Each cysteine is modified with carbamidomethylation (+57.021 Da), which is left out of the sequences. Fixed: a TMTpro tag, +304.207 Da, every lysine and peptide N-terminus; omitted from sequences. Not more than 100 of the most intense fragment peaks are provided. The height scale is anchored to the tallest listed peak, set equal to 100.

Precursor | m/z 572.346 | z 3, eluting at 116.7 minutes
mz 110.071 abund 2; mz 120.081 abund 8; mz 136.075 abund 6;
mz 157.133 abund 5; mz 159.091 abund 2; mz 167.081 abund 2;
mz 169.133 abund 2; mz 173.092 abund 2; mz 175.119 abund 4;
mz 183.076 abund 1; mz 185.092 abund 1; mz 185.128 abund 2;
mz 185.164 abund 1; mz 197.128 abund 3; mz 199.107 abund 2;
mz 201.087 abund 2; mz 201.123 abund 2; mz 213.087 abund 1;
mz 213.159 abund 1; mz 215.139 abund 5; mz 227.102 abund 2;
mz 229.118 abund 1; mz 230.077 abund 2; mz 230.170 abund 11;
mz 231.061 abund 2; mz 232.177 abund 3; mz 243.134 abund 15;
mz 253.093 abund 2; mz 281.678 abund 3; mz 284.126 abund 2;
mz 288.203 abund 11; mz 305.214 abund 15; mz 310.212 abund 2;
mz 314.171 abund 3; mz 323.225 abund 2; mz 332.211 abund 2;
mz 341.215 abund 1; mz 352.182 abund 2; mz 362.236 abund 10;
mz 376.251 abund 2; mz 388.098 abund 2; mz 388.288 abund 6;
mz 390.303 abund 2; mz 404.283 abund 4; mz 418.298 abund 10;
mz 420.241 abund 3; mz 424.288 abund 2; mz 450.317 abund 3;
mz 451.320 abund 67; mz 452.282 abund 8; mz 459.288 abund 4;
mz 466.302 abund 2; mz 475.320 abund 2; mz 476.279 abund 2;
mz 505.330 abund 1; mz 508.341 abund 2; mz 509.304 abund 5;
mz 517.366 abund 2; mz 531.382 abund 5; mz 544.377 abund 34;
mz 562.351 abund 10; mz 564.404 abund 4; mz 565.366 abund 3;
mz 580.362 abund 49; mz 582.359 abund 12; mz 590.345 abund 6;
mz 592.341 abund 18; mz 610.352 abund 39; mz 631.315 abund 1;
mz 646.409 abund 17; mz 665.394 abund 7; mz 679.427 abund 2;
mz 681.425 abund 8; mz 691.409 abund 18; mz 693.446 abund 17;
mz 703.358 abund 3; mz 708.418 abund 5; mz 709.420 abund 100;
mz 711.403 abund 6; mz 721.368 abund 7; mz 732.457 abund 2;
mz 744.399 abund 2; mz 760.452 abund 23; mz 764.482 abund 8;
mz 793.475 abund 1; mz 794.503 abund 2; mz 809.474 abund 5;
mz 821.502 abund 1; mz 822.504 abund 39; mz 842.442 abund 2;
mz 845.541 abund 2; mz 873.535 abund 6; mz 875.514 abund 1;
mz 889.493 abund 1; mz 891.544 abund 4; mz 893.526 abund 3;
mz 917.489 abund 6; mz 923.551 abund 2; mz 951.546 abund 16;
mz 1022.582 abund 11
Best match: FGTVLEALEK, high
Mods: only the fixed ones
Intensity explained: 64%
Source protein: Coiled-coil and C2 domain-containing protein 1B (Cc2d1b, Q8BRN9)
Residues whose order the peaks leave open: none
Fragment annotation: 120.081 [imm. F] | 157.133 [internal AL-CO] | 173.092 [internal EA-CO] | 183.076 [internal EA-H2O] | 185.128 [internal AL] | 185.164 [internal VL-CO] | 201.087 [internal EA] | 201.123 [internal TV] | 213.159 [internal VL] | 215.139 [internal LE-CO] | 243.134 [internal LE] | 281.678 [y2-H2O^2] | 305.214 [cleaved tag] | 314.171 [internal LEA] | 424.288 [a1] | 451.320 [y1] | 452.282 [b1] | 509.304 [b2] | 562.351 [y2-H2O] | 580.362 [y2] | 582.359 [a3] | 592.341 [b3-H2O] | 610.352 [b3] | 681.425 [a4] | 691.409 [b4-H2O] | 693.446 [y3] | 709.420 [b4] | 764.482 [y4] | 822.504 [b5] | 875.514 [y5-H2O] | 893.526 [y5] | 923.551 [a6] | 951.546 [b6] | 1022.582 [b7]

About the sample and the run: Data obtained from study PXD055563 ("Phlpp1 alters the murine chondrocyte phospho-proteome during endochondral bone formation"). The sample was taken from Mus musculus. The sample: material: chondrocytes; extract: total protein (unenriched); fraction: 02. Digestion protease: trypsin. Acquisition was done on Orbitrap Fusion Lumos.